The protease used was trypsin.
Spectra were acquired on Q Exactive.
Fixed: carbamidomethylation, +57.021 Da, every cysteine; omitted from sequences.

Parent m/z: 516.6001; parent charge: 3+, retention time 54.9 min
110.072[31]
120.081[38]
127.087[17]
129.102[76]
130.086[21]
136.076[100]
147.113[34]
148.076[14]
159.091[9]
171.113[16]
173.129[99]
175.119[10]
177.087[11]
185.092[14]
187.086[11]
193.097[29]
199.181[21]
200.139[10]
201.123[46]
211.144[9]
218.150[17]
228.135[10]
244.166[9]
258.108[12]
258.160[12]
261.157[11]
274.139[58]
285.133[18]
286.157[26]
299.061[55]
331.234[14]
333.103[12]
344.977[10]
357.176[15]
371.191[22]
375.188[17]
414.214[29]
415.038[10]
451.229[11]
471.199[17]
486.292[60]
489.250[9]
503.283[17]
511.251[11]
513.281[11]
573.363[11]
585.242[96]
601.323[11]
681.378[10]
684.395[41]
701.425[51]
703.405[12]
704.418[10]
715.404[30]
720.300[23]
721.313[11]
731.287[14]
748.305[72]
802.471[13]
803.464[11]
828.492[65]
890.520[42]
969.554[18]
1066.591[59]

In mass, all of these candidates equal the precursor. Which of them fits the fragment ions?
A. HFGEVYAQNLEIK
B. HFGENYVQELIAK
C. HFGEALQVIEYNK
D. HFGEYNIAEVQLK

Choice B, HFGENYVQELIAK.

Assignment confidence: 99%
Peak identities: H immonium (110.072) | F immonium (120.081) | y1-H2O (129.102) | y1-NH3 (130.086) | Y immonium (136.076) | y1 (147.113) | y2-H2O (200.139) | y2-NH3 (201.123) | y2 (218.150) | b2 (285.133) | y3 (331.234) | int. VQE (357.176) | int. QEL (371.191) | b4 (471.199) | y5 (573.363) | b5 (585.242) | y6-NH3 (684.395) | y6 (701.425) | b6 (748.305)